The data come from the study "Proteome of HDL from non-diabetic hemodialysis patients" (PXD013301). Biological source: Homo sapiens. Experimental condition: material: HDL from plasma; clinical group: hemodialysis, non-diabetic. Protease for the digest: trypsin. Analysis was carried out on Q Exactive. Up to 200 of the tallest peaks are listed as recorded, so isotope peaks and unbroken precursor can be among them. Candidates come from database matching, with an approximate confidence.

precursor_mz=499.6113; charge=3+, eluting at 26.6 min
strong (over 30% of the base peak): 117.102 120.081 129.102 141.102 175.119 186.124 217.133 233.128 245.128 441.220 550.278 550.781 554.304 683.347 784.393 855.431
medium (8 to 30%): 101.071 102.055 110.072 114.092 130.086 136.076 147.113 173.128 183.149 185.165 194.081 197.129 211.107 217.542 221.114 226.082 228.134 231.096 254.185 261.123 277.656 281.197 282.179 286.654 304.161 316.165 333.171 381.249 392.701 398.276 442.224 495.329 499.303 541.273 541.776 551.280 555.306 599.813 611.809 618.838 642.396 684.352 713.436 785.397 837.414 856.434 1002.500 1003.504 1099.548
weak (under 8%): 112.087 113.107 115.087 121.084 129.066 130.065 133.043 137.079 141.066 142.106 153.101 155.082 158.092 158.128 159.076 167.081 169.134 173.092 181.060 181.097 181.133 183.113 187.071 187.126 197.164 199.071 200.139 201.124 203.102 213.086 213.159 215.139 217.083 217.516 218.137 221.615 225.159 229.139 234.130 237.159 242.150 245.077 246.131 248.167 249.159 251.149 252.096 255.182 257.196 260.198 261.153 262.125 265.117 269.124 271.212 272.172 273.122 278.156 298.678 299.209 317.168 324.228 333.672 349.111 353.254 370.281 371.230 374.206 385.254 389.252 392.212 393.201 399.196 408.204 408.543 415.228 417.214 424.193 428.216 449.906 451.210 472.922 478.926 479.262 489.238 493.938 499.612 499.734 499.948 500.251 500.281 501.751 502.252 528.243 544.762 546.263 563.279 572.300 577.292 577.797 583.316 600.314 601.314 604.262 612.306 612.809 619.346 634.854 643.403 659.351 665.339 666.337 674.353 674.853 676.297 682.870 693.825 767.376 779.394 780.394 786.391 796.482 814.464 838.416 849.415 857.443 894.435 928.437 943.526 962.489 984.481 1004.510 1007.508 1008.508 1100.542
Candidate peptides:
  [+57.0215]-KLVPFATELHER (more likely than not)
  K[+57.0215]LVPFATELHER (less likely)
Localization is not certain.
Protein match: Apolipoprotein A-IV (APOA4, P06727)
Location: 79-90
Species: Homo sapiens
Identified fragments for the first candidate: 102.055 [imm(E)] | 110.072 [imm(H)] | 112.087 [imm(R-NH3)] | 120.081 [imm(F)] | 121.084 [imm(F) M+1] | 141.102 [b2-H2O++] | 155.082 [int AT-H2O] | 158.092 [y1-NH3] | 158.128 [a1] | 169.134 [int VP-CO] | 173.092 [int AT] | 175.119 [y1] | 185.165 [int LV-CO] | 186.124 [b1] | 187.126 [b1 M+1] | 197.129 [int VP] | 203.102 [int TE-CO] | 213.086 [int TE-H2O] | 213.159 [int LV] | 217.133 [int PF-CO] | 218.137 [int PF-CO M+1] | 221.114 [y3++] | 221.615 [y3++ M+1] | 231.096 [int TE] | 245.128 [int PF] | 246.131 [int PF M+1] | 248.167 [b4++] | 251.149 [int LH] | 271.212 [a2] | 277.656 [y4++] | 278.156 [y4++ M+1] | 281.197 [b2-H2O] | 282.179 [b2-NH3] | 299.209 [b2] | 304.161 [y2] | 316.165 [int PFA] | 317.168 [int PFA M+1] | 333.171 [y5-H2O++] | 333.672 [y5-H2O++ M+1] | 370.281 [a3] | 381.249 [b3-NH3] | 392.701 [y6++] | 393.201 [y6++ M+1] | 398.276 [b3] | 417.214 [int PFAT] | 424.193 [y3-NH3] | 428.216 [y7++] | 441.220 [y3] | 442.224 [y3 M+1] | 493.938 [p-NH3+++] | 495.329 [b4] | 499.612 [p+++] | 499.948 [p+++ M+1] | 500.281 [p+++ M+2] | 501.751 [y8++] | 502.252 [y8++ M+1] | 541.273 [y9-H2O++] | 541.776 [y9-H2O++ M+1] | 550.278 [y9++] | 550.781 [y9++ M+1] | 551.280 [y9++ M+2] | 554.304 [y4] | 555.306 [y4 M+1] | 599.813 [y10++] | 600.314 [y10++ M+1] | 642.396 [b5] | 643.403 [b5 M+1] | 665.339 [y5-H2O] | 683.347 [y5] | 684.352 [y5 M+1] | 713.436 [b6] | 784.393 [y6] | 785.397 [y6 M+1] | 837.414 [y7-H2O] | 838.416 [y7-H2O M+1] | 855.431 [y7] | 856.434 [y7 M+1] | 857.443 [y7 M+2] | 943.526 [b8] | 984.481 [y8-H2O] | 1002.500 [y8] | 1003.504 [y8 M+1] | 1004.510 [y8 M+2] | 1099.548 [y9]